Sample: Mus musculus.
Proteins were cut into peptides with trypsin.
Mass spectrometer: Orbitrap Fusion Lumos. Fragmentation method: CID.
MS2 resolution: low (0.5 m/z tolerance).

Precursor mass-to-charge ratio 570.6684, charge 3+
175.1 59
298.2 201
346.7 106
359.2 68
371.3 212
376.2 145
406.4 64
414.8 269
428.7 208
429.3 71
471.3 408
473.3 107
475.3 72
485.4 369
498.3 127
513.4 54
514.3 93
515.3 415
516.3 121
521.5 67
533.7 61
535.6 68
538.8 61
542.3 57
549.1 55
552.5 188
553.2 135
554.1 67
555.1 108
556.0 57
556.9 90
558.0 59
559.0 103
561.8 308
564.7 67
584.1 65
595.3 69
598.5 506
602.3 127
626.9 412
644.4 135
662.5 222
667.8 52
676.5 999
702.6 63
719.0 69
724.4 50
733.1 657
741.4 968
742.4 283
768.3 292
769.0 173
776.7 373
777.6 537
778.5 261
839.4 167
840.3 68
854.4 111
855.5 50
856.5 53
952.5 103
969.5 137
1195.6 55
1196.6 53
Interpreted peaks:
y1 +R 175.1
y6 644.4
y7 +P 741.4
y7++ 371.3
y8 +I 854.4
b5 856.5
b5++ 428.7
b6 +I 969.5
b6++ 485.4
b9++ +PEG 626.9
b11++ +VI 733.1
b12++ +A 768.3
b3-NH3 595.3
b5-NH3 839.4
b6-NH3 952.5
b2-NH3 or y5-NH3 498.3
y5 or b2 515.3
y11++ or b8++ 598.5
y12++ or b10++ 676.5
p-H2O+++ 564.7
y7 isotope 742.4
b5-NH3 isotope 840.3
y8 isotope 855.5
ID: (tmt)-ERPPFIPEGVIAR (very strong, 99%)
PTMs: a TMT 6/10/11-plex tag on the N-terminus; Molecular formula: C76[13C]4H129N20[15N]O20; Calculated monoisotopic mass: 1708.9827 Da; Mass error: +0.4 ppm; Matched intensity: 55%; Bonds covered: 6 of 12; From protein: GTP-binding protein 4 (Gtpbp4, Q99ME9); Residues: 372-384; Species: Mus musculus; Neutral mass: 1708.983 Da